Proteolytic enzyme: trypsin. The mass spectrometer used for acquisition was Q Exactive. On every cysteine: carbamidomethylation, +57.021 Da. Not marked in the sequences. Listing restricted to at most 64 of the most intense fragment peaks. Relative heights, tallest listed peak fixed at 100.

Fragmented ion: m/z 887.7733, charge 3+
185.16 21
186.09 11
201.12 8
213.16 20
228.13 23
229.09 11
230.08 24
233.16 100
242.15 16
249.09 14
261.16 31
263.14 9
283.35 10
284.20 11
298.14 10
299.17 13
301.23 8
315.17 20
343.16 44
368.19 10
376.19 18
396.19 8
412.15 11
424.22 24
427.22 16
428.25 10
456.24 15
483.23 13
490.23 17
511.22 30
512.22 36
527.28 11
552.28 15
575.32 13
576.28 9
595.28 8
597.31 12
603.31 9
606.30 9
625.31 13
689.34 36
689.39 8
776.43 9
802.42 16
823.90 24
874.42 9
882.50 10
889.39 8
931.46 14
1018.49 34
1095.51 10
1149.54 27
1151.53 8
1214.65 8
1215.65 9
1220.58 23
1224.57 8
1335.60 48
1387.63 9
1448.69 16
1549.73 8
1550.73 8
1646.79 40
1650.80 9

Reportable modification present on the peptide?
None to report.

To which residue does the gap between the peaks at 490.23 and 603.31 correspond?
It works out to 113.08, which fits leucine or isoleucine (L/I) (residue mass 113.08).

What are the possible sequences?
FLDGGLLANNPTLDAMSEIHQYNK
Assignment confidence: near certain

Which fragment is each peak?
186.09 internal-AN, 228.13 internal-GGL, 229.09 internal-NN, 230.08 internal-DGG, 233.16 a_2, 261.16 b_2, 284.20 internal-GLL, 299.17 internal-LAN, 343.16 internal-LDGG, 376.19 b_3, 424.22 y_3, 427.22 internal-PTLD, 490.23 b_5, 552.28 y_4, 575.32 a_6, 603.31 b_6, 689.34 y_5, 802.42 y_6, 823.90 y_14^2+, 931.46 y_7, 1018.49 y_8, 1149.54 y_9, 1220.58 y_10, 1335.60 y_11, 1448.69 y_12, 1549.73 y_13, 1550.73 y_13 isotope, 1646.79 y_14

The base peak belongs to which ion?
m/z 233.16 corresponds to a_2, i.e. the first 2 residues (FL), charge 1+, minus CO.

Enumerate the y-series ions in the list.
y3, y4, y5, y6, y7, y8, y9, y10, y11, y12, y13 and y14.

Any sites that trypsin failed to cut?
It has none.

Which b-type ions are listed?
b2, b3, b5 and b6.